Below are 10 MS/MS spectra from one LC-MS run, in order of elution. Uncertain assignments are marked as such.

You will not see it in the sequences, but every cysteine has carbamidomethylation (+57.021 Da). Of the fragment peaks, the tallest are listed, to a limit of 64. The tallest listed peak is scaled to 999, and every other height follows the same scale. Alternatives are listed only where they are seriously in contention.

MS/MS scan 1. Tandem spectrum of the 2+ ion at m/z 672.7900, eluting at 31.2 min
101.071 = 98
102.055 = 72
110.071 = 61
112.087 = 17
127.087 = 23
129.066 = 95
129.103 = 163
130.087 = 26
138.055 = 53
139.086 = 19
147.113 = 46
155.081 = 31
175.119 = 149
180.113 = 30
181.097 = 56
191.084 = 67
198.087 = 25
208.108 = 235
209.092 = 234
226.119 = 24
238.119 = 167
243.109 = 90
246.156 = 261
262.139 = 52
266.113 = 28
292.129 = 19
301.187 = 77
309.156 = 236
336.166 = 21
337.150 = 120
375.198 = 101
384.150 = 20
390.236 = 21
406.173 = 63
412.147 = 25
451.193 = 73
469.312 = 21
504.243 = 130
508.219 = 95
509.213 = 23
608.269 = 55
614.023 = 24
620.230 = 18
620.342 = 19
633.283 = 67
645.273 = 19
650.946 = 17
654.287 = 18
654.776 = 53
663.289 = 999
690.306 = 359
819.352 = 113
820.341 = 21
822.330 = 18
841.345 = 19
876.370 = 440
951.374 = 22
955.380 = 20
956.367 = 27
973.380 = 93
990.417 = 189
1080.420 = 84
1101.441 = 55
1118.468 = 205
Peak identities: 663.289: p-H2O 2+, 876.370: y8, 690.306: y6, 246.156: y2, 208.108: b2-H2O, 209.092: b2-NH3, 1118.468: y11, 990.417: y9, 175.119: y1, 504.243: y4, 337.150: b4-NH3, 819.352: y7, 375.198: y3, 101.071: a1, 129.066: int GA, 508.219: b6-NH3, 973.380: y9-NH3, 243.109: int GAN, 1080.420: b11-H2O, 451.193: b5-NH3, 102.055: immonium E, 633.283: y5, 608.269: y12 2+, 1101.441: y11-NH3, 155.081: int PG, 266.113: b3-NH3, 226.119: b2, 127.087: int PG-CO, 951.374: b10-H2O, 336.166: b4-H2O, 654.287: b7, 822.330: b9-H2O, 112.087: immonium R-NH3
Putative peptide: QPGANGEGEEEAR as its M+1 isotope [0.90]
Modified residues: none | Bonds covered: 11 of 12

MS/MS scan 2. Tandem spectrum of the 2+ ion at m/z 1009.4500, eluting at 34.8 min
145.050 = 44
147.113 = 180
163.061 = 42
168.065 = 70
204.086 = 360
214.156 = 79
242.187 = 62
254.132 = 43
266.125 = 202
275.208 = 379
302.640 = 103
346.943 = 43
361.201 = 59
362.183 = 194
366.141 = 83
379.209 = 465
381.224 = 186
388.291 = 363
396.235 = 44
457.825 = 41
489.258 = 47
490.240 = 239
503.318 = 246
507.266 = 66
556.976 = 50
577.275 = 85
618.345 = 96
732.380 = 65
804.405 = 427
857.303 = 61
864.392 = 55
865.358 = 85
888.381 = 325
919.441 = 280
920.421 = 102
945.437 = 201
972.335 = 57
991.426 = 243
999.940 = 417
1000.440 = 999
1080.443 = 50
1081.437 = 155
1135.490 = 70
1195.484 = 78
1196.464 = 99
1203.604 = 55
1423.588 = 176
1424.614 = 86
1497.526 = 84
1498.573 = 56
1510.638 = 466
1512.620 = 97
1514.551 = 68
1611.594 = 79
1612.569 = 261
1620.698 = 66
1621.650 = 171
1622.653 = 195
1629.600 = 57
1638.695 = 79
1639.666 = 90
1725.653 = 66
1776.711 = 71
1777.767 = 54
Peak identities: 1000.440: p-NH3 2+, 1510.638: y13, 379.209: b3, 804.405: y7, 999.940: p-H2O 2+, 275.208: y2, 388.291: y3, 888.381: y15 2+, 919.441: y8, 1612.569: b14-NH3, 503.318: y4, 490.240: b4-NH3, 266.125: int HQ, 1622.653: y14-NH3 13C, 362.183: b3-NH3, 147.113: y1, 1423.588: y12, 1621.650: y14-NH3, 1081.437: b9-NH3, 1196.464: b10-NH3, 618.345: y5, 865.358: b7-NH3, 577.275: b5-NH3, 1497.526: b13-NH3, 1611.594: b14-H2O, 1638.695: y14, 214.156: a2, 1195.484: b10-H2O, 1135.490: y10, 1725.653: b15-NH3, 1620.698: y14-H2O, 507.266: b4, 242.187: int LK, 361.201: b3-H2O, 1629.600: b14, 864.392: b7-H2O, 1080.443: b9-H2O, 489.258: b4-H2O
Putative peptide: QLHQSCQTDDGEDDLKK as its M+1 isotope [0.90]
Modified residues: only the fixed ones | Bonds covered: 12 of 16

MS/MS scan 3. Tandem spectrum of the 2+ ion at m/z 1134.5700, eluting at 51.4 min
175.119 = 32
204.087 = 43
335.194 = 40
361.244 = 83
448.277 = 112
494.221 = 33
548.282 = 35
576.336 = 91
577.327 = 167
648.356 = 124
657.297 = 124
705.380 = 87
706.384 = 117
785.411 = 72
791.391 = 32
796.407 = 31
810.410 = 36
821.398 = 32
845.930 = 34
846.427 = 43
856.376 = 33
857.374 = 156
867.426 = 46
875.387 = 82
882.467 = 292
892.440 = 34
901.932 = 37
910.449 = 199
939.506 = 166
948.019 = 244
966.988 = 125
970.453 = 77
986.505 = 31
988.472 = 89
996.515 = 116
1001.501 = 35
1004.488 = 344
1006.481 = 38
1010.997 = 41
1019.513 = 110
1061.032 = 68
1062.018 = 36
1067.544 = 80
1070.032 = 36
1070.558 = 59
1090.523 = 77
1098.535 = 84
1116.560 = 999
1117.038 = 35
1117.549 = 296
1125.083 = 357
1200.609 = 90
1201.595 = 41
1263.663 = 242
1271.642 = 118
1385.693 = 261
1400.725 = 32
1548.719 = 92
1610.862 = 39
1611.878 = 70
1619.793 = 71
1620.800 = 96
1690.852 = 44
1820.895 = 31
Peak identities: 1125.083: p-H2O 2+, 1004.488: b8, 882.467: y8, 1385.693: b12, 948.019: y17 2+, 1263.663: y12, 910.449: b16 2+, 577.327: y5, 939.506: y17-NH3 2+, 966.988: b17 2+, 648.356: y6, 657.297: b5, 1271.642: b11, 996.515: y9, 448.277: y4, 1620.800: b14 13C, 1200.609: b10, 1067.544: y10, 785.411: y7, 1619.793: b14, 1611.878: y15 13C, 1061.032: b19 2+, 867.426: b7, 1690.852: b15, 846.427: b15 2+ 13C, 335.194: y3, 1610.862: y15, 901.932: b16-NH3 2+, 810.410: b14 2+, 1001.501: b18-H2O 2+, 548.282: int PHAEI, 845.930: b15 2+, 1400.725: y13
Putative peptide: EQDQRPLHPVANPHAEISTK as its M+1 isotope [0.90]
Modified residues: none | Bonds covered: 13 of 19

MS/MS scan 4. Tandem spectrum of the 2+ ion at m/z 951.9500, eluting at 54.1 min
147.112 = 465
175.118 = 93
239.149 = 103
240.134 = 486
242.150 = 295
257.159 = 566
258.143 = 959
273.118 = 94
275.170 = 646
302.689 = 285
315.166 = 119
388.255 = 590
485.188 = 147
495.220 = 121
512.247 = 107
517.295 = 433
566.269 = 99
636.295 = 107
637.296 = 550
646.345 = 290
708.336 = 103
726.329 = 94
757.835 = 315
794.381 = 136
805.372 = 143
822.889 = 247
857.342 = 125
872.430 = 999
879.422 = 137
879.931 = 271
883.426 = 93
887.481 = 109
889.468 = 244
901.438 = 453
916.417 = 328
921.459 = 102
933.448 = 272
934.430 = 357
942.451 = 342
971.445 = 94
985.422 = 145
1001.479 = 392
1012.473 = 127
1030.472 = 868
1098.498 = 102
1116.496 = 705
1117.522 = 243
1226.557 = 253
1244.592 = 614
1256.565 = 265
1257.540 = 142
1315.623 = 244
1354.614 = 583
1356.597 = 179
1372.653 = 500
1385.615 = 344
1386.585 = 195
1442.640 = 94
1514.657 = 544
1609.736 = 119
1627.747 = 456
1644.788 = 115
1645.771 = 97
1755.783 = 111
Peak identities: 872.430: y7, 258.143: b3, 1030.472: b11, 1116.496: y9, 275.170: y2, 1244.592: y10, 388.255: y3, 257.159: y2-H2O, 1514.657: b15, 1372.653: y12, 240.134: b3-H2O, 147.112: y1, 1627.747: b16, 901.438: b10, 517.295: y4, 1001.479: y8, 1385.615: b14, 942.451: p-H2O 2+, 757.835: b15 2+, 242.150: int LQ, 646.345: y5, 879.931: y16 2+ 13C, 1256.565: b13, 822.889: y15 2+, 1315.623: y11, 485.188: int EPEE, 805.372: b16-H2O 2+, 879.422: y16 2+, 794.381: y14 2+, 1012.473: b11-H2O, 315.166: b4, 1609.736: b16-H2O, 1644.788: y15, 1755.783: b17, 512.247: b6-H2O, 1098.498: y9-H2O, 273.118: int GSQ, 726.329: int PEEELQ, 883.426: b10-H2O
Putative peptide: GSLGSQGAKDEPEEELQK as its M+1 isotope [0.90]
Modified residues: none | Bonds covered: 14 of 17

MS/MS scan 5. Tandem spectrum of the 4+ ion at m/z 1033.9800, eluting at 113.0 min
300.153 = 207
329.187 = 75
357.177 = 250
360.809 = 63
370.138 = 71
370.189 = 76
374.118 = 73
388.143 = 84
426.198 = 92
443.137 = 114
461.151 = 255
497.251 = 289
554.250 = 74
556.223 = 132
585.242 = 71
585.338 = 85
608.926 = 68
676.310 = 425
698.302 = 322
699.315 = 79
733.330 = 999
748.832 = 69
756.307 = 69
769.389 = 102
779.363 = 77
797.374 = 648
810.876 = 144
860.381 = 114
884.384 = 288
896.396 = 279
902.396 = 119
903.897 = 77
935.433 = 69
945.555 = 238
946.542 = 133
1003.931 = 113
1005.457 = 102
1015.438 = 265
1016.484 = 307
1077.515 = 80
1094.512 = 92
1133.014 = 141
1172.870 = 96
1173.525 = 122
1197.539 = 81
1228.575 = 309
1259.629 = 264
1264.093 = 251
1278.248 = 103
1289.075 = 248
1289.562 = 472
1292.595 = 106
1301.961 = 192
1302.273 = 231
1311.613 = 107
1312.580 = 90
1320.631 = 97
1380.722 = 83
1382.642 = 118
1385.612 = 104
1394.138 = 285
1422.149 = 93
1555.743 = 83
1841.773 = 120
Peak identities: 733.330: y13-H2O 2+, 884.384: b10-H2O, 1394.138: y26 2+, 357.177: b4, 1289.075: y24 2+, 300.153: b3, 1301.961: y38 3+, 810.876: y14 2+, 902.396: b10, 1382.642: y12, 1003.931: y18 2+, 1311.613: y11, 1385.612: y26-NH3 2+, 1278.248: y37 3+, 769.389: b16-H2O 2+, 1172.870: y33 3+, 426.198: b5-H2O, 585.338: y5, 1555.743: b16, 1077.515: y30 3+, 903.897: y16 2+, 756.307: b9-H2O
Putative peptide: DIAGSGDGTQEVSKPLPSEGSLAEADHTAHEEMEAHTTVK as its M+1 isotope [0.85]; none of these [0.15]
Modified residues: none | Bonds covered: 13 of 39

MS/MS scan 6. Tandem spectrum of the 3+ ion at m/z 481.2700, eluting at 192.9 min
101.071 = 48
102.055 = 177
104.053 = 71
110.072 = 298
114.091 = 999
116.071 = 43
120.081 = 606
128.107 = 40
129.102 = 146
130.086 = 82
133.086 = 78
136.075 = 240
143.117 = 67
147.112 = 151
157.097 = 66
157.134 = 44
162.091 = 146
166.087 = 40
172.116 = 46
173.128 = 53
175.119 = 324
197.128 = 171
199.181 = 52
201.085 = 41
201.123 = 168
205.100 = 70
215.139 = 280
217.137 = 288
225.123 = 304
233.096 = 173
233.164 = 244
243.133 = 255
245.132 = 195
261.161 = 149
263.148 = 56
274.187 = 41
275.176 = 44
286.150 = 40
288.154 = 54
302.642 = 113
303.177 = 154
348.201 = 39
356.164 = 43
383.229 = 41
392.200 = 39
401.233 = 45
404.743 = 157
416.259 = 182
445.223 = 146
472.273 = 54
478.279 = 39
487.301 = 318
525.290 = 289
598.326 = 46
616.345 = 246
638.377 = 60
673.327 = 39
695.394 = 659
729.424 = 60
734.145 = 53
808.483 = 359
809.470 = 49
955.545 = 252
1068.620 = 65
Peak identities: 114.091: a1, 695.394: y6, 120.081: immonium F, 808.483: y7, 175.119: y1, 225.123: b2-H2O, 110.072: immonium H, 525.290: y4, 217.137: int ML-CO, 215.139: a2, 243.133: b2, 955.545: y8, 233.164: int LF-CO, 245.132: int ML, 233.096: int TM, 404.743: y7 2+, 261.161: int LF, 104.053: immonium M, 205.100: int TM-CO, 1068.620: y9, 638.377: y5, 263.148: y4 2+, 356.164: b3-H2O, 274.187: y2, 348.201: y6 2+, 392.200: int MLF, 478.279: y8 2+
Putative peptide: (+42.01)-VTMLFLGLHNVR [0.99]
Modified residues: acetylation on the N-terminus | Precursor error: -2.1 ppm | Bonds covered: 9 of 11

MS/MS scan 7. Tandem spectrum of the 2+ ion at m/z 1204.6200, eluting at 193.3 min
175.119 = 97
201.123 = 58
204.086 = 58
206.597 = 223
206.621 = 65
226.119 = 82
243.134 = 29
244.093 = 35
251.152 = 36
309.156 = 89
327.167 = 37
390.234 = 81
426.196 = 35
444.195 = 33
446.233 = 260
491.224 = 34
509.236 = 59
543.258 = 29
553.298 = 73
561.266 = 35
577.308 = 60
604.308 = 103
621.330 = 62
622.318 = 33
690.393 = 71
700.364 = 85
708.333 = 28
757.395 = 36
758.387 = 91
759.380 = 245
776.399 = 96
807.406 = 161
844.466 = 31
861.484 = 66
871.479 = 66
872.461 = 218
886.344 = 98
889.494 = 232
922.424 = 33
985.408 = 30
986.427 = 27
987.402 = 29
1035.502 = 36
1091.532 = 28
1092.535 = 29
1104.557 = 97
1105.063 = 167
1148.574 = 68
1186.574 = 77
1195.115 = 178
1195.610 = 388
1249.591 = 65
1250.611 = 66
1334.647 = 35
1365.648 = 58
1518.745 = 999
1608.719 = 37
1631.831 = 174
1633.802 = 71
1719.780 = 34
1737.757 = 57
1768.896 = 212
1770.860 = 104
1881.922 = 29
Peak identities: 1518.745: y14, 1195.610: p-NH3 2+, 446.233: y4, 759.380: b7-NH3, 889.494: b8, 872.461: b8-NH3, 1768.896: y16, 1195.115: p-H2O 2+, 1631.831: y15, 1105.063: y20 2+ 13C, 807.406: y7, 1104.557: y20 2+, 175.119: y1, 776.399: b7, 758.387: b7-H2O, 309.156: int PQT-H2O, 226.119: int PQ, 690.393: int PQTIHL, 1148.574: y10, 871.479: b8-H2O, 621.330: b6-H2O, 577.308: int PQTIH, 509.236: b5-NH3, 327.167: int PQT, 1035.502: y9, 251.152: int IH, 561.266: y5, 1334.647: y12, 622.318: b6-NH3, 922.424: y8, 243.134: int EI, 543.258: y5-H2O, 708.333: y6
Putative peptide: QAPQTIHLPSGEILDVFDAAER as its M+1 isotope [0.90]
Modified residues: none | Bonds covered: 13 of 21

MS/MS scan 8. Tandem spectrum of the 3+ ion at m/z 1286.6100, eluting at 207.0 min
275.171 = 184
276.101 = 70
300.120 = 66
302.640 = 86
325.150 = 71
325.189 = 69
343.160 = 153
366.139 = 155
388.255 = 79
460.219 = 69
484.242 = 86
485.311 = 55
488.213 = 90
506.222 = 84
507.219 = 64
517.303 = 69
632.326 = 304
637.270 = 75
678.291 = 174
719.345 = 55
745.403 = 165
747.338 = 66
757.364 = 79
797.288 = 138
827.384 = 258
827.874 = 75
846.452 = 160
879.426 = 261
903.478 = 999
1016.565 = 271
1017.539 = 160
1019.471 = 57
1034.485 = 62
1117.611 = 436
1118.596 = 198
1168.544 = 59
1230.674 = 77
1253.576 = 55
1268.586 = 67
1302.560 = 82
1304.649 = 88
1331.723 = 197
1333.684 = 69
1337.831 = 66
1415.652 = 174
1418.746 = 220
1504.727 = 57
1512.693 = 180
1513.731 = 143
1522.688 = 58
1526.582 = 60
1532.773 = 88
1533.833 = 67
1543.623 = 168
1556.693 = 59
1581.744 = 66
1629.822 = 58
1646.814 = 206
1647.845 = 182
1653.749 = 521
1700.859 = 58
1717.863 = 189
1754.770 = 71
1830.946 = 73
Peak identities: 903.478: y8, 1117.611: y10, 632.326: y5, 1016.565: y9, 1418.746: y13, 1331.723: y12, 1717.863: y16, 275.171: y2, 1543.623: b13, 745.403: y6, 846.452: y7, 343.160: b3, 797.288: b6, 488.213: b4-H2O, 484.242: int PDSLA, 506.222: b4, 388.255: y3, 1230.674: y11, 637.270: b5, 1830.946: y17, 325.150: b3-H2O, 325.189: int PLN, 517.303: y4, 300.120: int PDS, 1526.582: b13-NH3, 1700.859: y16-NH3, 1629.822: y15-NH3
Putative peptide: EVNYMCPLNSDGYPDSLALANNSTLTIGTIDEIQK as its M+1 isotope [0.30]; EVNYMCPLNSDGYPDSLALAN(+0.98)NSTLTIGTIDEIQK [0.25]; EVNYMCPLN(+0.98)SDGYPDSLALANNSTLTIGTIDEIQK [0.20]; EVNYMCPLNSDGYPDSLALANN(+0.98)STLTIGTIDEIQK [0.15]

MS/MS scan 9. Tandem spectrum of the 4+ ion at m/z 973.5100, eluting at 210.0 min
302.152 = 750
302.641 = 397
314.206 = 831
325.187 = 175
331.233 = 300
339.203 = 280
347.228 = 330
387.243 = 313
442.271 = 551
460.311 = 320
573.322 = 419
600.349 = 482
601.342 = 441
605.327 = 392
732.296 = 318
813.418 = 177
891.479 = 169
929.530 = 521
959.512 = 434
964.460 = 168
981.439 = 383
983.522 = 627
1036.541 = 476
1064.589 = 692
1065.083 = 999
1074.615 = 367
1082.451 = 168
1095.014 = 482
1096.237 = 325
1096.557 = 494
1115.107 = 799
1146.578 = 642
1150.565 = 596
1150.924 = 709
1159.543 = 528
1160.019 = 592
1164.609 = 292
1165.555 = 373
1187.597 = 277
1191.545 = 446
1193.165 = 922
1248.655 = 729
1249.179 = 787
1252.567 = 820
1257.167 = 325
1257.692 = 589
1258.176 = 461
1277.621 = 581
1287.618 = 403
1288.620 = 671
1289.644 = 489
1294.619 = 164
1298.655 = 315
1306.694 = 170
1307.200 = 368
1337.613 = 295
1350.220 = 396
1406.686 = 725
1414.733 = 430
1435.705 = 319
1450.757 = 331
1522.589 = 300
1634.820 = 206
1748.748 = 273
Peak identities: 1065.083: y20 2+ 13C, 1193.165: y23 2+, 314.206: b3, 1115.107: y21 2+, 302.152: int MVA, 1248.655: b37 3+, 1064.589: y20 2+, 442.271: b4, 1191.545: b12, 959.512: y18 2+, 1414.733: y27 2+, 1350.220: y26 2+, 605.327: b5, 1307.200: y25 2+ 13C, 1074.615: y10, 347.228: y3, 1257.167: y24 2+, 460.311: y4, 1435.705: b29-NH3 2+, 1634.820: y33-NH3 2+, 1306.694: y25 2+
Putative peptide: SLLQYGGSANAESVQGVTPLHLAAQEGHAEMVALLLSK as its M+1 isotope [0.85]; none of these [0.15]
Modified residues: none | Bonds covered: 15 of 37

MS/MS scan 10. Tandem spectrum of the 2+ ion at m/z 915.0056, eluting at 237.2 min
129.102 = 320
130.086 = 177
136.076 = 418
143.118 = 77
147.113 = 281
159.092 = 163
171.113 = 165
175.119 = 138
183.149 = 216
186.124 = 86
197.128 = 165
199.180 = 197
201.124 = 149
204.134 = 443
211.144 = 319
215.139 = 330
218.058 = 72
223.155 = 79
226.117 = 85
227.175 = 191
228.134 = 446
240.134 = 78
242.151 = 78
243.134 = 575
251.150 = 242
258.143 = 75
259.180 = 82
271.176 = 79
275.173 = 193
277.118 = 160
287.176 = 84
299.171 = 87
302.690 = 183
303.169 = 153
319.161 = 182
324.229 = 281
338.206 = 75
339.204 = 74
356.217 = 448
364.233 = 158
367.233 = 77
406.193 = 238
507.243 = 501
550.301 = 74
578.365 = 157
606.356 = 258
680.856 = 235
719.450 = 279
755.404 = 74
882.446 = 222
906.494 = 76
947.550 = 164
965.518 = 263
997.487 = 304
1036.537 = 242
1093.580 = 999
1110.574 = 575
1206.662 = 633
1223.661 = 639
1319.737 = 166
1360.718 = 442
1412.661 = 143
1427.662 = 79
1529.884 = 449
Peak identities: 1223.661: y11, 243.134: b2, 1110.574: y10, 507.243: y5, 356.217: b3, 204.134: y2, 1360.718: y12, 136.076: immonium Y, 215.139: a2, 129.102: y1-H2O, 997.487: y9, 147.113: y1, 719.450: b6, 606.356: b5, 251.150: int LH, 406.193: y4, 680.856: y12 2+, 882.446: y8, 199.180: int LL-CO, 227.175: int LL, 319.161: y3, 130.086: y1-NH3, 947.550: b8, 364.233: int LLH, 578.365: a5, 201.124: int VT, 186.124: y2-H2O, 223.155: int LH-CO, 906.494: p-NH3 2+, 338.206: b3-H2O
Putative peptide: ELLLHLIDYLVTSDGK [0.99]
Modified residues: none | Precursor error: -0.9 ppm | Bonds covered: 12 of 15

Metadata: Sample origin: Homo sapiens. Experimental condition: strain: OVISE; material: cultured cells; genotype: ARID1A mutant with tet-inducible wild-type ARID1A; treatment: vehicle (DMSO); time: 96 h; medium: RPMI 1640 with 10% fetal calf serum. enzyme=trypsin. Fragmentation = HCD.